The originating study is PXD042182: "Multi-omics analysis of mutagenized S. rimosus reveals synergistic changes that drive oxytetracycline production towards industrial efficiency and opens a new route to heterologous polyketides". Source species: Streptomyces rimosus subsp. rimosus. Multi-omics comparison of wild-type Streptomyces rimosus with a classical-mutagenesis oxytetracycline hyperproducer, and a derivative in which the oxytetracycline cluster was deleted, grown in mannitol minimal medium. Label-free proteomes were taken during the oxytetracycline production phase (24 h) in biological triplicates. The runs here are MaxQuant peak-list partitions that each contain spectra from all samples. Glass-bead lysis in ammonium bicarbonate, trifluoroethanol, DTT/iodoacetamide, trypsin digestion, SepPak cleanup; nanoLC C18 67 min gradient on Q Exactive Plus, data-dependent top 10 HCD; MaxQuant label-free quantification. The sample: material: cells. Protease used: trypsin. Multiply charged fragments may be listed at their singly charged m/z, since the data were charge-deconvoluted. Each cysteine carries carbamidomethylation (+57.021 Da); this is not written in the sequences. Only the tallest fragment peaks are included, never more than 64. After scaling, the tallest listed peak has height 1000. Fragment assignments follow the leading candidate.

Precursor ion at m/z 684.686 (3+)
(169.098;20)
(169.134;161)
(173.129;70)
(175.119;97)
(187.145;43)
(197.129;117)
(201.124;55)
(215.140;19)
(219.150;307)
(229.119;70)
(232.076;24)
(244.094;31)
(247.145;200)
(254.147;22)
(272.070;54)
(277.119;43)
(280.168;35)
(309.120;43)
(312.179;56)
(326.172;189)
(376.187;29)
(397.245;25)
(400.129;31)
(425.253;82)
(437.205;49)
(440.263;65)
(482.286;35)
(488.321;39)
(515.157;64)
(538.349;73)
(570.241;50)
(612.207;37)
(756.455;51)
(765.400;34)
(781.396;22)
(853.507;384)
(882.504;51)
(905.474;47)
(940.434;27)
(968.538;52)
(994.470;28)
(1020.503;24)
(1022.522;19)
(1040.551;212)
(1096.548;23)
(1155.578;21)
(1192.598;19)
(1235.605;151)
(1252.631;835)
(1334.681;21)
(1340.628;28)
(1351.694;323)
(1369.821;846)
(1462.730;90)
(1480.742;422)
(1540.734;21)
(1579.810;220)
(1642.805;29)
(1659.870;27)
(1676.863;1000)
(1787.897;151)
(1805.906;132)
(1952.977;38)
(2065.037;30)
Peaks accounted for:
y15	1676.863
y11	1252.631
y13	1480.742
y12	1351.694
a2	219.150
y14	1579.810
y9	1040.551
b2	247.145
internal-EPV	326.172
internal-PV-28	169.134
y11-17	1235.605
y16-18	1787.897
y16	1805.906
internal-PV	197.129
y1	175.119
y13-18	1462.730
internal-VE	229.119
y4	440.263
internal-VE-28	201.124
internal-PDELD	570.241
internal-FE	277.119
y17	1952.977
b3	376.187
y7-17	781.396
y10	1155.578
y12-17	1334.681
internal-PA	169.098
Best candidate: VFEPVEVPDELDSRPAPR (confidence 99%)
Modified residues: none | Formula: C91H142N24O30 | Calculated monoisotopic mass: 2051.0324 Da | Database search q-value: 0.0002 | Protein: ATP-binding protein (SRIMR7_26310, A0ABY3Z830) | Location: 523-540 | Measured neutral mass: 2051.036 Da | Order not fixed by the main ion series: E10-R14, P15-P17